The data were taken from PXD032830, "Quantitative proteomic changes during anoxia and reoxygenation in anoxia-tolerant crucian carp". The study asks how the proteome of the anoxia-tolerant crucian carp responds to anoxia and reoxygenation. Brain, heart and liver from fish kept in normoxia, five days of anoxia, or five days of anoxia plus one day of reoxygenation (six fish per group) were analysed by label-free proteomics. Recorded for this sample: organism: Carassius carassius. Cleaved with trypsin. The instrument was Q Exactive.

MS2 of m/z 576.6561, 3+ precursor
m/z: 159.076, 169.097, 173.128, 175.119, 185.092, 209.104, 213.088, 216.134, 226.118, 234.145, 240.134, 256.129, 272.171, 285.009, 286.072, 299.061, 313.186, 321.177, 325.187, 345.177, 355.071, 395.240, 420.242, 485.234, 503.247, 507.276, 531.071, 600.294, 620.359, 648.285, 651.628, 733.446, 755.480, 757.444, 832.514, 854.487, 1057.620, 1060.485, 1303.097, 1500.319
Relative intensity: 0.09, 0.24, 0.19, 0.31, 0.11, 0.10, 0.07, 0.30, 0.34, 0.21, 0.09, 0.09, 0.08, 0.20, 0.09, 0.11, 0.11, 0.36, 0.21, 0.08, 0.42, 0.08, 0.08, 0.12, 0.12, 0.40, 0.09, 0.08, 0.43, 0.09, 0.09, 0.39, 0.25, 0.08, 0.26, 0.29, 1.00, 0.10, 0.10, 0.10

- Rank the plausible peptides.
  APSASKEPQVILSVSSK
Probability: 99%
Next best: none close

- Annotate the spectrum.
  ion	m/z
y10	1057.620
y6	620.359
y5	507.276
y7	733.446
y3	321.177
internal PQ	226.118
y2-H2O	216.134
y8	832.514
b2	169.097
internal PQV	325.187
y2	234.145
internal PS	185.092
internal SA	159.076
b3	256.129
internal SKE	345.177
internal PSASKE	600.294
y4	420.242

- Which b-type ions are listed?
  b2 and b3.

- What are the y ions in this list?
  y2, y3, y4, y5, y6, y7, y8 and y10.